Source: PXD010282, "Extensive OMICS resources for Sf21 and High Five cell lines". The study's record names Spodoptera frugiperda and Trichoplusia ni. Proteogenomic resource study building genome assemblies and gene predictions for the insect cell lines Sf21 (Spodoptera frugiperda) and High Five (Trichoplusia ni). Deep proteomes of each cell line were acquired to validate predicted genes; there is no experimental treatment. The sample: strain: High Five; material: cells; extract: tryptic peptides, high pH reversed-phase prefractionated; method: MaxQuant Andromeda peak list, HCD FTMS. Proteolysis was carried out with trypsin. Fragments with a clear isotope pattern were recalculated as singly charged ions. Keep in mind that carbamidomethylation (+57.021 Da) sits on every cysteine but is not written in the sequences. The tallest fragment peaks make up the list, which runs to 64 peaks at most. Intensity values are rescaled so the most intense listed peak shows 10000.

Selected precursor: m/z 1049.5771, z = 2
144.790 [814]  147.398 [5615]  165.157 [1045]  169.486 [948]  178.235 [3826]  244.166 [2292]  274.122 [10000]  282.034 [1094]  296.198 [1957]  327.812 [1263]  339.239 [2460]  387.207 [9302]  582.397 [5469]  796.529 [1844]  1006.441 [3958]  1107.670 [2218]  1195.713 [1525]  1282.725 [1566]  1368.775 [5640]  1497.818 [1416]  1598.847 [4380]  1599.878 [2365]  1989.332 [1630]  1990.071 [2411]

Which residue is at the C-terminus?
Residue: lysine (K).

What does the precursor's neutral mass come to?
(m/z − 1.00728) × 2 = 2097.140 Da.

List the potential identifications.
ICLLTESSSPVDITPLKPK (confidence 0.99)

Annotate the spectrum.
y2 +PK = 244.166, y5 +PLK = 582.397, y7 +IT = 796.529, y10 +PVD = 1107.670, y13 +SSS = 1368.775, y14 +E = 1497.818, y15 +T = 1598.847, b2 +IC = 274.122, b3 +L = 387.207, int. PLK = 339.239

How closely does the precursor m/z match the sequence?
Calc. m/z 1049.5768, error +0.2 ppm.

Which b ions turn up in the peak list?
b2 and b3.

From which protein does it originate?
Uncharacterized protein LOC113492085 (LOC113492085, A0A7E5VA75, Trichoplusia ni), residues 249 to 267.

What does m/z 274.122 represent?
m/z 274.122 is identified as b2, representing the first 2 residues (IC), charge 1+.